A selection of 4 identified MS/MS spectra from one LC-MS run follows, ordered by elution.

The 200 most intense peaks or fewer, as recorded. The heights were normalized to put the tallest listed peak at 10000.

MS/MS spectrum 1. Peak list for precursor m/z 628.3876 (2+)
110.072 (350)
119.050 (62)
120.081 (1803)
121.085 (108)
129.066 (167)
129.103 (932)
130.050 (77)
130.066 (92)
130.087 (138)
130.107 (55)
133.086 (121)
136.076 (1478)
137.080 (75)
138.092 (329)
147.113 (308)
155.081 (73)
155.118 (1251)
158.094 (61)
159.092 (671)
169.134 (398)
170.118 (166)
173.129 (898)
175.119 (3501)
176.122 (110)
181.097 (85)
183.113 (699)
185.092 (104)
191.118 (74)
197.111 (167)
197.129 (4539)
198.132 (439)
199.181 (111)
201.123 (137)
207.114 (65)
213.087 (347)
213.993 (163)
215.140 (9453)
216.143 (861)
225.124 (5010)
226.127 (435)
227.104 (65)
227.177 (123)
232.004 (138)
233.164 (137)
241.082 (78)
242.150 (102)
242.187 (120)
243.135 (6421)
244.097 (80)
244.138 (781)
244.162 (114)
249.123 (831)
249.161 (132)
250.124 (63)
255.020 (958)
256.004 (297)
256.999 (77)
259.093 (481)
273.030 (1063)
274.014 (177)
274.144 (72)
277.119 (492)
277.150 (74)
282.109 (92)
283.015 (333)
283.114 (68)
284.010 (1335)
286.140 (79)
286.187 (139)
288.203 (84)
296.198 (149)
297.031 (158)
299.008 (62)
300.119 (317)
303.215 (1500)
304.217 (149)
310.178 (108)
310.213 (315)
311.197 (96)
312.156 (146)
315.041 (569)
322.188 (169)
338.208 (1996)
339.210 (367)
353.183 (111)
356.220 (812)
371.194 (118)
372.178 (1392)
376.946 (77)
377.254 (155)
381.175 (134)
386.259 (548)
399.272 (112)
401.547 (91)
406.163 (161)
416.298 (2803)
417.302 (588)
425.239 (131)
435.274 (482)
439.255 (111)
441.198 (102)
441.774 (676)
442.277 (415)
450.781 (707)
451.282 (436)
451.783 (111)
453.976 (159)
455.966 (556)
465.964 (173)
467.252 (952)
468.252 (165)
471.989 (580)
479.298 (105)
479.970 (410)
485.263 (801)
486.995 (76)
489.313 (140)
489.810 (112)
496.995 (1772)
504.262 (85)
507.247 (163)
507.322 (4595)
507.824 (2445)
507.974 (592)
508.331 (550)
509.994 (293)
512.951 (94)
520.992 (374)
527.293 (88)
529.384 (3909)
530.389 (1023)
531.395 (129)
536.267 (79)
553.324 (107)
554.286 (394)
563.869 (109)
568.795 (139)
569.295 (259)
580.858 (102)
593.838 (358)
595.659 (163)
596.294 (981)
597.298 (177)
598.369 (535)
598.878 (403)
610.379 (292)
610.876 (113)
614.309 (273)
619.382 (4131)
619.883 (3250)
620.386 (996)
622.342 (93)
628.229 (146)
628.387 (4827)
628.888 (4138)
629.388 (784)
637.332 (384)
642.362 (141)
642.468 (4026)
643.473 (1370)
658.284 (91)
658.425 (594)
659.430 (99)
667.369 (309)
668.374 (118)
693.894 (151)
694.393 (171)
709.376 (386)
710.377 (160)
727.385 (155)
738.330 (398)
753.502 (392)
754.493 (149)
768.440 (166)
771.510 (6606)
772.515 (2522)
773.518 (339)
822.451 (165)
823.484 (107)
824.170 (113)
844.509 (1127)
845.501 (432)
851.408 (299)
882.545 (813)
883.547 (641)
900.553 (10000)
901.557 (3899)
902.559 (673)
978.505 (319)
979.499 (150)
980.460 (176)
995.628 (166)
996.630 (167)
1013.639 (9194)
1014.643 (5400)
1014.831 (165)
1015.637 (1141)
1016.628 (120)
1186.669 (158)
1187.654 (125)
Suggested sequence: [Acetyl]-SILEELLLKR 99%
What each peak is:
y1+: 175.12
y2+: 303.22
y3+: 416.30
y4+: 529.38
y5+: 642.47
y6+: 771.51
y6++: 386.26
y7+: 900.55
y7++: 450.78
y8+: 1013.64
y8++: 507.32
y9++: 563.87
b1+: 130.05
b2+: 243.14
b3+: 356.22
b4+: 485.26
b5+: 614.31
b6+: 727.39
y1-NH3+: 158.09
y2-NH3+: 286.19
y3-NH3+: 399.27
y6-H2O+: 753.50
y6-H2O++: 377.25
y7-H2O+: 882.55
y7-H2O++: 441.77
y8-H2O+: 995.63
b2-H2O+: 225.12
b3-H2O+: 338.21
b4-H2O+: 467.25
b5-H2O+: 596.29
b6-H2O+: 709.38
a2+: 215.14
precursor-H2O++: 619.38
precursor++: 628.39
int IL-CO: 199.18
int IL: 227.18
int EE-H2O: 241.08
int LK: 242.19
int EE: 259.09
int LEE: 372.18
y1+ M+1: 176.12
a2+ M+1: 216.14
b2-H2O+ M+1: 226.13
b2+ M+1: 244.14
y2+ M+1: 304.22
b3-H2O+ M+1: 339.21
y3+ M+1: 417.30
y7-H2O++ M+1: 442.28
y7++ M+1: 451.28
y7++ M+2: 451.78
b4-H2O+ M+1: 468.25
y8++ M+1: 507.82
y4+ M+1: 530.39
y4+ M+2: 531.40
b5-H2O+ M+1: 597.30
precursor-H2O++ M+1: 619.88
precursor-H2O++ M+2: 620.39
precursor++ M+1: 628.89
precursor++ M+2: 629.39
y5+ M+1: 643.47
b6-H2O+ M+1: 710.38
y6+ M+1: 772.52
y6+ M+2: 773.52
y7-H2O+ M+1: 883.55
y7+ M+1: 901.56
y7+ M+2: 902.56
y8-H2O+ M+1: 996.63
y8+ M+1: 1014.64
y8+ M+2: 1015.64

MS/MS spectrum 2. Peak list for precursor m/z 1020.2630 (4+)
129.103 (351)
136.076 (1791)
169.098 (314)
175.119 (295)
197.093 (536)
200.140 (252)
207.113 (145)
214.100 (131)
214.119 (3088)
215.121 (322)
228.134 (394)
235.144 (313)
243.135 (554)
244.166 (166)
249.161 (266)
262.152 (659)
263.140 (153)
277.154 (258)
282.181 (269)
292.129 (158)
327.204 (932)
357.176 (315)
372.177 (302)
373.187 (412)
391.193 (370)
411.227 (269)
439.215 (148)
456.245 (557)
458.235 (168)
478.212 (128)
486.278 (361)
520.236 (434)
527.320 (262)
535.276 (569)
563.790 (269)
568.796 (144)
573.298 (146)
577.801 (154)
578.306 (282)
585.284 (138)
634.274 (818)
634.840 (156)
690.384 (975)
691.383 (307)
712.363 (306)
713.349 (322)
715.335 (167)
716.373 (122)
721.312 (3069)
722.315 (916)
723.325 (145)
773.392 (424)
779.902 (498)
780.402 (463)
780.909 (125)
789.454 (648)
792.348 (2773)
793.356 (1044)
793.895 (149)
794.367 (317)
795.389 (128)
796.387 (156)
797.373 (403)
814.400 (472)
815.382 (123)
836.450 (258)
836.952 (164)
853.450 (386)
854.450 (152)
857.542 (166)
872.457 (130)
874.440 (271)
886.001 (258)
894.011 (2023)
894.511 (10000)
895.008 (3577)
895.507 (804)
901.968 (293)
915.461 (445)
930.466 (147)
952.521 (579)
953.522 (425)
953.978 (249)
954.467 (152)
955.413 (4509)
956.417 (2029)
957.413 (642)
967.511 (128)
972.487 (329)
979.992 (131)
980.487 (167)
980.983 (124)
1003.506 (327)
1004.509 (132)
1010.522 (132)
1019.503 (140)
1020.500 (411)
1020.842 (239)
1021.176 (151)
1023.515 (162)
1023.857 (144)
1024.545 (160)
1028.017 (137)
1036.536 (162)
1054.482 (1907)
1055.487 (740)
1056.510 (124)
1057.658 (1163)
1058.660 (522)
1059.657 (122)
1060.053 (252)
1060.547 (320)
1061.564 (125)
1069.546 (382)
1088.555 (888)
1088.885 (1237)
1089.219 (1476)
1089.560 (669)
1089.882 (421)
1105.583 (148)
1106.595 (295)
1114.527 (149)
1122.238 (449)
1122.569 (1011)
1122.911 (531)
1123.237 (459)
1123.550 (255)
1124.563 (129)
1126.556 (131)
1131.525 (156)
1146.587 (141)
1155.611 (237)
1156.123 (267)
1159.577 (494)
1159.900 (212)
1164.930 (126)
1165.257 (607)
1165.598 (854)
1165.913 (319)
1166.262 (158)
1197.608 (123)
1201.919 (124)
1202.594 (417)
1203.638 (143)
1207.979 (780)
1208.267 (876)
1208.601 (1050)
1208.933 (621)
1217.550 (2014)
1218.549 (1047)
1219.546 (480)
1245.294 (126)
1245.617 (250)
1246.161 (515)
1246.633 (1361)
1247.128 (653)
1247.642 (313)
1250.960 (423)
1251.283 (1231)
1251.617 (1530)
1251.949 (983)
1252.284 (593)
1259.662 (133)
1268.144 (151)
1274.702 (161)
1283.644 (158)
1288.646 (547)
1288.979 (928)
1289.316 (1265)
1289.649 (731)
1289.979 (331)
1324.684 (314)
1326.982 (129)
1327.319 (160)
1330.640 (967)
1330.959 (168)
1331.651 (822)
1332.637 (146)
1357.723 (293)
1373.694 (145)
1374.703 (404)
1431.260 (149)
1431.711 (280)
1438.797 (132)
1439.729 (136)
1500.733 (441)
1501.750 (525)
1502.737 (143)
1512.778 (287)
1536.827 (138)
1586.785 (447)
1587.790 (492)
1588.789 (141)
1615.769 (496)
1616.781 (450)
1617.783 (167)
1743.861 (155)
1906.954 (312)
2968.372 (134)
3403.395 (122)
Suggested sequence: VNLEEQTPVERQYPFQ[Deamidated]IVYKDGLLYVYASNEESR 95%
What each peak is:
y1+: 175.12
y2+: 262.15
y3+: 391.19
y4+: 520.24
y5+: 634.27
y6+: 721.31
y7+: 792.35
y8+: 955.41
y8++: 478.21
y9+: 1054.48
y10+: 1217.55
y11+: 1330.64
y13+: 1500.73
y14+: 1615.77
y15+: 1743.86
y16+: 1906.95
y16++: 953.98
y17++: 1003.51
y18++: 1060.05
y21++: 1246.63
y25+++: 1023.52
y28+++: 1122.57
y29+++: 1165.26
y30+++: 1208.27
y31+++: 1251.28
y33+++: 1326.98
b2+: 214.12
b3+: 327.20
b4+: 456.25
b5+: 585.28
b6+: 713.35
b7+: 814.40
b9+: 1010.52
b12++: 712.36
b13+: 1586.79
b13++: 793.90
b23++: 1374.70
b24++: 1431.26
b25++: 1512.78
y3-H2O+: 373.19
b2-NH3+: 197.09
b4-NH3+: 439.22
b7-H2O+: 796.39
b7-NH3+: 797.37
b17-H2O++: 1028.02
b19-NH3++: 1159.58
int NL-CO: 200.14
int NL: 228.13
int VY-CO: 235.14
int LE: 243.14
int LY-CO: 249.16
int VY: 263.14
int LY: 277.15
int QY: 292.13
int NLE: 357.18
int LEE: 372.18
int PVERQY: 773.39
imm(Y): 136.08
b2+ M+1: 215.12
y6+ M+1: 722.32
y6+ M+2: 723.33
y7+ M+1: 793.36
y8+ M+1: 956.42
y8+ M+2: 957.41
y25+++ M+1: 1023.86
y9+ M+1: 1055.49
y18++ M+1: 1060.55
y28+++ M+1: 1122.91
y28+++ M+2: 1123.24
y29+++ M+1: 1165.60
y30+++ M+1: 1208.60
y30+++ M+2: 1208.93
y10+ M+1: 1218.55
y10+ M+2: 1219.55
y21++ M+1: 1247.13
y31+++ M+1: 1251.62
y31+++ M+2: 1251.95
y31+++ M+3: 1252.28
y33+++ M+1: 1327.32
y11+ M+1: 1331.65
b13+ M+1: 1587.79
b13+ M+2: 1588.79
y14+ M+1: 1616.78
y14+ M+2: 1617.78

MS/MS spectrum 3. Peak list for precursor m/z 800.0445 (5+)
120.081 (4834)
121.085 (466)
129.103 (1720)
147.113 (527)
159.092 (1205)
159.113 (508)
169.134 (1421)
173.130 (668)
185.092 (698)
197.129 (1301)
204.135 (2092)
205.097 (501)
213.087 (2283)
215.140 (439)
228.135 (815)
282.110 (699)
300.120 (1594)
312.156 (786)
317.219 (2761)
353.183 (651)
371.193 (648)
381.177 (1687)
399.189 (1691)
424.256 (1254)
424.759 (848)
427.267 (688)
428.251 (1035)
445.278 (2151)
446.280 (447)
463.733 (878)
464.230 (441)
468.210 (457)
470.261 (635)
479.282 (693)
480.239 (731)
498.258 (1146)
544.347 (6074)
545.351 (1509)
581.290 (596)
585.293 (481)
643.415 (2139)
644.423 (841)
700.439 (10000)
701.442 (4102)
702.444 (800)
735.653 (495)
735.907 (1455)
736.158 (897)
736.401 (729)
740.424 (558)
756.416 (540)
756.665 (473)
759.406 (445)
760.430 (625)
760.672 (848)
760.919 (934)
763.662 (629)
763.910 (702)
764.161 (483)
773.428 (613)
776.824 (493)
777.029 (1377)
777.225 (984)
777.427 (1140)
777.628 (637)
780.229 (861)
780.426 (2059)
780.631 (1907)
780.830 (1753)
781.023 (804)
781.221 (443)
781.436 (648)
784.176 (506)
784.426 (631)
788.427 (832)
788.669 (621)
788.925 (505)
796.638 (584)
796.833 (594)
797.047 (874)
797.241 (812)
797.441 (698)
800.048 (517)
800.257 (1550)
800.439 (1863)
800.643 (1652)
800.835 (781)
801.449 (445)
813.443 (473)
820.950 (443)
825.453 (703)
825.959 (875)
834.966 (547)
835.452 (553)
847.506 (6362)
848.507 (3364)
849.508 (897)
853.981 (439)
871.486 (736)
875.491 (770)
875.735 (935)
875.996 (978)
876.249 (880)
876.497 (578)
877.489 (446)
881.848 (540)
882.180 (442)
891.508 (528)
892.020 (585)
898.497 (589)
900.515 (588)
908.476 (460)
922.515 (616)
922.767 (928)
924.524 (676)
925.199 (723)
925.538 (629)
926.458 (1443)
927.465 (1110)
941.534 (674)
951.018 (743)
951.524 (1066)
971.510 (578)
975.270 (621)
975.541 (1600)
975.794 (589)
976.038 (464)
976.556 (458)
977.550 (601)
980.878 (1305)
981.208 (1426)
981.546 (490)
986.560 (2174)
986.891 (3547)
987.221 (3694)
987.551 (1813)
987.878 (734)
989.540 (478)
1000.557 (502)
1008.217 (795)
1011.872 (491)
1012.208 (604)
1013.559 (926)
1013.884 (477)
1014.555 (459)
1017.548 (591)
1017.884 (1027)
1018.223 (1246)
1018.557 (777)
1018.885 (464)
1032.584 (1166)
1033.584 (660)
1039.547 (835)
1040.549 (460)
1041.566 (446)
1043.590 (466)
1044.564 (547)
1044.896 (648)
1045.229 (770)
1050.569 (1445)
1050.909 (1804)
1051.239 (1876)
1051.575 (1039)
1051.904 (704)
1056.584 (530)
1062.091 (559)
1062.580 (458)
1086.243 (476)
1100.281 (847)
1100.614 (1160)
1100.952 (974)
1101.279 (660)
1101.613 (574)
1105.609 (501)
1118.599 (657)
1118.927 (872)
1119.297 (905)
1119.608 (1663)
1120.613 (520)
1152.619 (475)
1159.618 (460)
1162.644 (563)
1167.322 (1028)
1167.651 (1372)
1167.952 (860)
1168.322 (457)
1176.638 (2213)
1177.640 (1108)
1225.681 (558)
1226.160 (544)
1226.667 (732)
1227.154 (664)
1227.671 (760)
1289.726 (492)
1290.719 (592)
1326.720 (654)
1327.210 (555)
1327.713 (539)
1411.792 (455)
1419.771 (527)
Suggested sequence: VPDSVSLGNGIWELKREEITLLKELGSGQFGVVQLGK 99%
What each peak is:
y1+: 147.11
y2+: 204.14
y3+: 317.22
y3++: 159.11
y4+: 445.28
y5+: 544.35
y6+: 643.42
y7+: 700.44
y8+: 847.51
y8++: 424.26
y10+: 1032.58
y11+: 1119.61
y12+: 1176.64
y13+: 1289.73
y25+++: 924.52
y26+++: 986.56
y30+++: 1100.28
y36^5: 780.23
b2+: 197.13
b3+: 312.16
b4+: 399.19
b5+: 498.26
b6+: 585.29
b10+: 926.46
b11+: 1039.55
b22++: 1225.68
b29+++: 1050.57
b31+++: 1118.60
y1-H2O+: 129.10
y4-H2O+: 427.27
y4-NH3+: 428.25
y12-NH3+: 1159.62
b4-H2O+: 381.18
a2+: 169.13
a4+: 371.19
a5+: 470.26
precursor-NH3^5: 796.64
precursor^5: 800.05
int PD-CO: 185.09
int FG: 205.10
int PD: 213.09
int IT: 215.14
int VQ: 228.14
int PDS-H2O: 282.11
int PDS: 300.12
imm(F): 120.08
imm(W): 159.09
imm(F) M+1: 121.09
y8++ M+1: 424.76
y4+ M+1: 446.28
y5+ M+1: 545.35
y6+ M+1: 644.42
y7+ M+1: 701.44
y7+ M+2: 702.44
y36^5 M+1: 780.43
y36^5 M+2: 780.63
y36^5 M+3: 780.83
precursor-NH3^5 M+1: 796.83
y8+ M+1: 848.51
y8+ M+2: 849.51
b10+ M+1: 927.47
y26+++ M+1: 986.89
y26+++ M+2: 987.22
y26+++ M+3: 987.55
y10+ M+1: 1033.58
b11+ M+1: 1040.55
b29+++ M+1: 1050.91
b29+++ M+2: 1051.24
b29+++ M+3: 1051.58
y30+++ M+1: 1100.61
y30+++ M+2: 1100.95
y30+++ M+3: 1101.28
b31+++ M+1: 1118.93
y11+ M+1: 1120.61
y12+ M+1: 1177.64
y13+ M+1: 1290.72

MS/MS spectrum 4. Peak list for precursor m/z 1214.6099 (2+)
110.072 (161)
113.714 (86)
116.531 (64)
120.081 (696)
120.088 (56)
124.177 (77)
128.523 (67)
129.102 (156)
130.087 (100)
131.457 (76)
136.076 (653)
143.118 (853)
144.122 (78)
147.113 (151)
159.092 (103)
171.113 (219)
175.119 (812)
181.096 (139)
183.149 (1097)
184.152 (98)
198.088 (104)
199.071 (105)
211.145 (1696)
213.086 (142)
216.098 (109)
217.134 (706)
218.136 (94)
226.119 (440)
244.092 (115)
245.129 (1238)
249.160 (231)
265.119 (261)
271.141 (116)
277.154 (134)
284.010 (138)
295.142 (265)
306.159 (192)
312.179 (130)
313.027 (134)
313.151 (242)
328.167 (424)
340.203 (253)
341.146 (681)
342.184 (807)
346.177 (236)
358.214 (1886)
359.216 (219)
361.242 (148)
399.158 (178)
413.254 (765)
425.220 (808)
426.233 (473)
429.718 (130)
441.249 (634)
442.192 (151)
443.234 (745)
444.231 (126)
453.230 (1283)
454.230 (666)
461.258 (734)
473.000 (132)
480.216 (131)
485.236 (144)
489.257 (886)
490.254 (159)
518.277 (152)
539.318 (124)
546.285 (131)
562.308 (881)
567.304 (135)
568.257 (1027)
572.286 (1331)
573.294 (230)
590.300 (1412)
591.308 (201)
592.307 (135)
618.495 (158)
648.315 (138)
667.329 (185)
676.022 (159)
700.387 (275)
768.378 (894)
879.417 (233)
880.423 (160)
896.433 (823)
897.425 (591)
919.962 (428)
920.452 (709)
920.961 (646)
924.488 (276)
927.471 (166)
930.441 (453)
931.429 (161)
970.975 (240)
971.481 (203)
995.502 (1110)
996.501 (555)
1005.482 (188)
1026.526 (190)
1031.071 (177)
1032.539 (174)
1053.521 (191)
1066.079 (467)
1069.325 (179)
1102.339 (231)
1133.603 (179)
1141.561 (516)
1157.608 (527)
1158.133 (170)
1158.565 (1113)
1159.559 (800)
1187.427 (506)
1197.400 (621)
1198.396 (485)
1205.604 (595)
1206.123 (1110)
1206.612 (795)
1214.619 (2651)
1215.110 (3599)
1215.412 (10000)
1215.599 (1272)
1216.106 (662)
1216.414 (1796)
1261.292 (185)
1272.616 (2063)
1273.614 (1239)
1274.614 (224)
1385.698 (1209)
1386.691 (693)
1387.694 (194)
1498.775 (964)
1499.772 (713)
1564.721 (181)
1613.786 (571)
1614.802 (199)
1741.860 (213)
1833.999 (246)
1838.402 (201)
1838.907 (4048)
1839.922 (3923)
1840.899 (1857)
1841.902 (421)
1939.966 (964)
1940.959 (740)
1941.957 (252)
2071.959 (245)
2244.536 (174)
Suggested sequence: FPLMTPQDLINYVQTVDFMR 99%
What each peak is:
y1+: 175.12
y2+: 306.16
y3+: 453.23
y4+: 568.26
y5+: 667.33
y6+: 768.38
y7+: 896.43
y8+: 995.50
y9+: 1158.57
y10+: 1272.62
y11+: 1385.70
y12+: 1498.78
y13+: 1613.79
y14+: 1741.86
y15+: 1838.91
y15++: 919.96
y16+: 1939.97
b2+: 245.13
b3+: 358.21
b4+: 489.26
b5+: 590.30
b8+: 930.44
y7-NH3+: 879.42
b3-H2O+: 340.20
b5-H2O+: 572.29
a2+: 217.13
a4+: 461.26
a5+: 562.31
precursor-H2O++: 1205.60
int PL-CO: 183.15
int PL: 211.15
int QD-CO: 216.10
int PQ: 226.12
int QD: 244.09
int PQD: 341.15
int PLM: 342.18
int TPQD: 442.19
int PLMT: 443.23
int PQDL: 454.23
imm(F): 120.08
imm(Y): 136.08
int PL-CO M+1: 184.15
a2+ M+1: 218.14
b3+ M+1: 359.22
b5-H2O+ M+1: 573.29
b5+ M+1: 591.31
b5+ M+2: 592.31
y7-NH3+ M+1: 880.42
y8+ M+1: 996.50
y9+ M+1: 1159.56
y10+ M+1: 1273.61
y10+ M+2: 1274.61
y11+ M+1: 1386.69
y11+ M+2: 1387.69
y12+ M+1: 1499.77
y13+ M+1: 1614.80
y15+ M+1: 1839.92
y16+ M+1: 1940.96
y16+ M+2: 1941.96

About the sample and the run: Sample organism: Homo sapiens. Protease: trypsin. Peptides were fragmented with HCD.